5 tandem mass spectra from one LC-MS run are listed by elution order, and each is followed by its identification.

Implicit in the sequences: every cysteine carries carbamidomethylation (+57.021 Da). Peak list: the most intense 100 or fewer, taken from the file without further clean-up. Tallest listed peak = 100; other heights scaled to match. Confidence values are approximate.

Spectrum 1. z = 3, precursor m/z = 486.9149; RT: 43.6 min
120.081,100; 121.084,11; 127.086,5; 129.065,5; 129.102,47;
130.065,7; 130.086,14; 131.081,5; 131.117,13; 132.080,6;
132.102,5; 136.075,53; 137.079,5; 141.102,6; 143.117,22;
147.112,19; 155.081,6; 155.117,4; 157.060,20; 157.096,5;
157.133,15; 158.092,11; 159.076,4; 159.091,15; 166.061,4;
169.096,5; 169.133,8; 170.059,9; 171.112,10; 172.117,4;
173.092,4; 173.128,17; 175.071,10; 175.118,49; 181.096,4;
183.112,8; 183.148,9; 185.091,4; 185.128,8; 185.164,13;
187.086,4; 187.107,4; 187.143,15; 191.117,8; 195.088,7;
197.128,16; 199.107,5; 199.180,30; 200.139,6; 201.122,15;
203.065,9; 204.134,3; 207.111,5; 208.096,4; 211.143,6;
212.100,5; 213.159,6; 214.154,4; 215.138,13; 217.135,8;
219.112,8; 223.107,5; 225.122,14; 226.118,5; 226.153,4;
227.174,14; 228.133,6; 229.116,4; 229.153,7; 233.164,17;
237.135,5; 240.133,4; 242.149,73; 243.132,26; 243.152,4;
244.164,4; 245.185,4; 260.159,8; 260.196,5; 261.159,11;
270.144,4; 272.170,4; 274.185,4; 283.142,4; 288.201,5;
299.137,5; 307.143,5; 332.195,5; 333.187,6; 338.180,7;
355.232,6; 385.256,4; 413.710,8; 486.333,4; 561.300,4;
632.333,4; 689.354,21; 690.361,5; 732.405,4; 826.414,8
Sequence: SDLFAVHGAVESAR (confidence 99%)
Molecular formula: C63H99N19O21; Bonds covered: 7 of 13; Stretches of unproven order: S1-D2, L3-V6, V10-E11, S12-A13
Identified fragments: imm F at 120.08, imm F isotope at 121.08, y1-NH3 at 158.09, a2 at 175.07, y1 at 175.12, b2 at 203.07, y4-NH3++ at 223.11, int GAV at 228.13, int LFA at 332.20, y3 at 333.19, y8++ at 413.71, y5 at 561.30, y6 at 632.33, y7 at 689.35, y7 isotope at 690.36, y8 at 826.41

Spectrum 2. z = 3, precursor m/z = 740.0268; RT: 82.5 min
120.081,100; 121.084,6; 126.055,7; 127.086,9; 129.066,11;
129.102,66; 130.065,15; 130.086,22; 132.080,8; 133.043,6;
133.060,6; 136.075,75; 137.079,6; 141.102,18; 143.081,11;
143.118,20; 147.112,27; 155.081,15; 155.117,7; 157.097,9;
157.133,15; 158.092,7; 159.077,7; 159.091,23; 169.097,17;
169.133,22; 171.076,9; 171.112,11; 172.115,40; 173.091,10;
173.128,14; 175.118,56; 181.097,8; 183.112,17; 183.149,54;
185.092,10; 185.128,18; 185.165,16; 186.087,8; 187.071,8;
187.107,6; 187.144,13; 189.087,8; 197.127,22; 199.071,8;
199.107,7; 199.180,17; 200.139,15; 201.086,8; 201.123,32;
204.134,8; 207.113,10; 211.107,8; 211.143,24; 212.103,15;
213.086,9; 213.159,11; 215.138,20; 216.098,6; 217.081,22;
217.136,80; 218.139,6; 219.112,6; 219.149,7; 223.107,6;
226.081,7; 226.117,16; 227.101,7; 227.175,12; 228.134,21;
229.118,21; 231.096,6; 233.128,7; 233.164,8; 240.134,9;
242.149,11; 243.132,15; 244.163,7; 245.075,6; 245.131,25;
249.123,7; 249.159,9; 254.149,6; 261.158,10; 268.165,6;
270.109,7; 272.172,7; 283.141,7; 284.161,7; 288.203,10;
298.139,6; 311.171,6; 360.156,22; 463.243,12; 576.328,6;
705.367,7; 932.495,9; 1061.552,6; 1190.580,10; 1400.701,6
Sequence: MLDLSEEPIEENIEICKR (confidence 98%)
Molecular formula: C93H156N24O34S2; Bonds covered: 8 of 17; Stretches of unproven order: M1-L2, L4-I9, N12-I13, C16-K17
Identified fragments: imm C(cam) at 133.04, y1-NH3 at 158.09, y1 at 175.12, a2 at 217.14, a2 isotope at 218.14, b2 at 245.13, b3 at 360.16, y3 at 463.24, y4 at 576.33, y5 at 705.37, y7 at 932.50, y9 at 1190.58

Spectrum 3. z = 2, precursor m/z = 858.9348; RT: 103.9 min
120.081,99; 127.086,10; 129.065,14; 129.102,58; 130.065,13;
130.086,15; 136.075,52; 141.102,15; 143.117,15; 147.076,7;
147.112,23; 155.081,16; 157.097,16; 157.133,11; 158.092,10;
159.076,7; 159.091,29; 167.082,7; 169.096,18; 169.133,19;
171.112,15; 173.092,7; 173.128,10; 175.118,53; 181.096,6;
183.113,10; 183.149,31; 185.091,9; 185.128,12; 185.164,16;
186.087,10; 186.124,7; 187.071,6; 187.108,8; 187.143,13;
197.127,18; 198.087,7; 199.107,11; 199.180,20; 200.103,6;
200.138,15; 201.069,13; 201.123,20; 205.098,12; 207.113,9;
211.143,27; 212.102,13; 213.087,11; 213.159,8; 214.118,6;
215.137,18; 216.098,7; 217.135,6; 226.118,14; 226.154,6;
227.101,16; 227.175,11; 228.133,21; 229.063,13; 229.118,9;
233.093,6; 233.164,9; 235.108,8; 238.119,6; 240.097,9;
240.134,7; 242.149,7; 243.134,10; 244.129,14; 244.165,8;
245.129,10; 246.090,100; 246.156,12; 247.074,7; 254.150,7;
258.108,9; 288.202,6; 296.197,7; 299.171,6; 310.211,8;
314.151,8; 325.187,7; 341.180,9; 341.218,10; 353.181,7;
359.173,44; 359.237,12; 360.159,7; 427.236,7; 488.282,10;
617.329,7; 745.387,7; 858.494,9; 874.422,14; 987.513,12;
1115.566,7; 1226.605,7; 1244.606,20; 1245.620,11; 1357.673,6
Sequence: MNLIEQLEQEEIAR picked at isotope +1 (confidence 99%)
Molecular formula: C72H122N20O26S; Bonds covered: 12 of 13; Stretches of unproven order: M1-N2
Identified fragments: y1-NH3 at 158.09, y1 at 175.12, b2-NH3 at 229.06, b2 at 246.09, y2 at 246.16, int NLI at 341.22, b3 at 359.17, y3 at 359.24, y4 at 488.28, y5 at 617.33, y6 at 745.39, y7 at 874.42, y8 at 987.51, y9 at 1115.57, y10-H2O at 1226.61, y10 at 1244.61, y10 isotope at 1245.62, y11 at 1357.67

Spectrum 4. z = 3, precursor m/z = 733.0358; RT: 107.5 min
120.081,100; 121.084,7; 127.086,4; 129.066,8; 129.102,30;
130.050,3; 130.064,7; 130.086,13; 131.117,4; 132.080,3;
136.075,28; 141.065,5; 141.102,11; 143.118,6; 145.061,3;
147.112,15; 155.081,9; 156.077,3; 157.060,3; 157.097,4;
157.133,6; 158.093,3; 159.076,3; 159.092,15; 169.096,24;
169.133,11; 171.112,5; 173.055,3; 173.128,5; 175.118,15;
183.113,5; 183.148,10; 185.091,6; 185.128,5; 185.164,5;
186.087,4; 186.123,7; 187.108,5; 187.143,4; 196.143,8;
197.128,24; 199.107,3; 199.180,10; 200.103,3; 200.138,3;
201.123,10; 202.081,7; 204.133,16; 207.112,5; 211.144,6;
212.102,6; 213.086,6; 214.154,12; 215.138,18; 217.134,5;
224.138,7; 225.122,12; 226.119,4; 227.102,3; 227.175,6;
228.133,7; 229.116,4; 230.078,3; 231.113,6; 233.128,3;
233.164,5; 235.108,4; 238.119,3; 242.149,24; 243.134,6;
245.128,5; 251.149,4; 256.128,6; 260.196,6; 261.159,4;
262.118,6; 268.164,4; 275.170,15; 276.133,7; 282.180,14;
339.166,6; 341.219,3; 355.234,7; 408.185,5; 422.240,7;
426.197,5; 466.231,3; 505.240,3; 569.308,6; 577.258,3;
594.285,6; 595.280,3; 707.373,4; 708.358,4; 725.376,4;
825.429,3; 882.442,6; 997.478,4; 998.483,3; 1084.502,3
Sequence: ELNSPAIIQFSN[+0.9840]GGAQFFAGK (confidence 90%)
Molecular formula: C100H149N25O31; Bonds covered: 11 of 20; Stretches of unproven order: E1-L2, N3-I7, I8-F10, G14-Q16
Identified fragments: imm F at 120.08, imm F isotope at 121.08, y1-H2O at 129.10, y1-NH3 at 130.09, y1 at 147.11, int GGA at 186.09, y2-H2O at 186.12, y2-NH3 at 187.11, y2 at 204.13, a2 at 215.14, b2-H2O at 225.12, int N[+0.9840]GG at 230.08, int SPA-H2O at 238.12, b2 at 243.13, int SPA at 256.13, y3 at 275.17, int FAG at 276.13, int PAI at 282.18, b3-H2O at 339.17, int IIQ at 355.23, y4 at 422.24, b4-H2O at 426.20, y5 at 569.31, b6-H2O at 594.29, b6-NH3 at 595.28, b7-H2O at 707.37, b7-NH3 at 708.36, b7 at 725.38, y8 at 825.43, y9 at 882.44, y10 at 997.48, y10 isotope at 998.48, y11 at 1084.50

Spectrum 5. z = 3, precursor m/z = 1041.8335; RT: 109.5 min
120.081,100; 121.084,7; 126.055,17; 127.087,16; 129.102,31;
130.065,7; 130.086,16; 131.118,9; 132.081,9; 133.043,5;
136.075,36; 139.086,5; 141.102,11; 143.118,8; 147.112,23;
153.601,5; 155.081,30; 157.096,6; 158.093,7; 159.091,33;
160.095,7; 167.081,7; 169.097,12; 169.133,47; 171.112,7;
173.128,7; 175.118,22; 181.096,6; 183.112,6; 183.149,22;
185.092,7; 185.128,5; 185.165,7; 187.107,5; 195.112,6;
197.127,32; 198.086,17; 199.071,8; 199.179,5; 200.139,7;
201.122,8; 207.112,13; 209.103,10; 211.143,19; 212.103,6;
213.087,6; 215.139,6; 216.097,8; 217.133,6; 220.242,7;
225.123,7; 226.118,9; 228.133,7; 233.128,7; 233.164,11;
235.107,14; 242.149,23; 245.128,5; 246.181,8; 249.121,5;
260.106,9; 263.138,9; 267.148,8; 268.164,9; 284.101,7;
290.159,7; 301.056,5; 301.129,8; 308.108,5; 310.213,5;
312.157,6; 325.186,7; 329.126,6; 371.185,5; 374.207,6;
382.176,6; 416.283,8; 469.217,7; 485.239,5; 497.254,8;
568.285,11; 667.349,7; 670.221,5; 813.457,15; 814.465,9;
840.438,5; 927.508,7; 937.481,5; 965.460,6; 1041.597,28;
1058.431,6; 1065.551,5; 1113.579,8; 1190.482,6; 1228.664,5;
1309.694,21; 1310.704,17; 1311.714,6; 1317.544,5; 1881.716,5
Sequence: LQCDQHEFMQSFFLPVWNPYHAVVK picked at isotope +3 (confidence 98%)
Molecular formula: C146H206N36O37S2; Bonds covered: 11 of 24; Stretches of unproven order: L1-Q2, C3-F8, M9-Q10, S11-L14, P15-V16, P19-H21
Identified fragments: imm F at 120.08, imm F isotope at 121.08, y1-H2O at 129.10, y1-NH3 at 130.09, imm C(cam) at 133.04, imm Y at 136.08, y1 at 147.11, imm W at 159.09, imm W isotope at 160.10, y3++ at 173.13, b2-NH3 at 225.12, b2 at 242.15, y2 at 246.18, int LPV at 310.21, int SFF at 382.18, y4 at 416.28, int PYHA at 469.22, int PYHAV at 568.29, int PYHAVV at 667.35, y7 at 813.46, y7 isotope at 814.47, y8 at 927.51, b8 at 1058.43, y9 at 1113.58, y11 at 1309.69, y11 isotope at 1310.70, y11 2nd isotope at 1311.71, b10 at 1317.54

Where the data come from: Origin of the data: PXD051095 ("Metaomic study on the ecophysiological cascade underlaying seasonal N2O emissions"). Recorded for this sample: organism: wastewater treatment plant microbial community; extract: total protein, tryptic peptides. Digestion was done with trypsin. Instrument: Q Exactive Plus; fragmentation: HCD.